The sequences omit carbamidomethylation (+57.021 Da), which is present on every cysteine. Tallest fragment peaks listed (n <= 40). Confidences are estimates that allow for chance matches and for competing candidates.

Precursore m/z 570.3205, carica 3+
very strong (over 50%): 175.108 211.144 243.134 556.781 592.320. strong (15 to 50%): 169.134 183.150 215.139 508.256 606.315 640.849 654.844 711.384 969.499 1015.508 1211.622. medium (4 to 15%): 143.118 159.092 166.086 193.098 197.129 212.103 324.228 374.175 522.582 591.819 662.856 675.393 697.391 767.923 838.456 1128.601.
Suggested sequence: LEMYKVHNPVPLIVG
Reliability: high
Close rivals: nothing close
Modifications: none; Formula: C80H129N19O20S; Monoisotopic mass: 1707.9382 Da; Precursor mass error: +0.9 ppm; Share of listed intensity explained: 75%; Cleavages seen: 8 of 14; Protein: Integrin alpha-X (Itgax, Q9QXH4); Location: 1106-1120; Taxon: Mus musculus; Neutral mass: 1707.940 Da
Ion assignments:
- 175.108: y2
- 243.134: b2
- 374.175: b3
- 1015.508: b8
- 508.256: b8++
- 556.781: b9++
- 1211.622: b10
- 606.315: b10++
- 654.844: b11++
- 711.384: b12++
- 767.923: b13++
- 215.139: a2
- 169.134: internal-PV-CO
- 183.150: internal-PL-CO
- 197.129: internal-PV
- 211.144: internal-PL
- 212.103: internal-NP
- 324.228: internal-PLI

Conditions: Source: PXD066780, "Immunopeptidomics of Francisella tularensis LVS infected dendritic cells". Enzyme field: none; sample not digested. What were the spectra measured on? Q Exactive.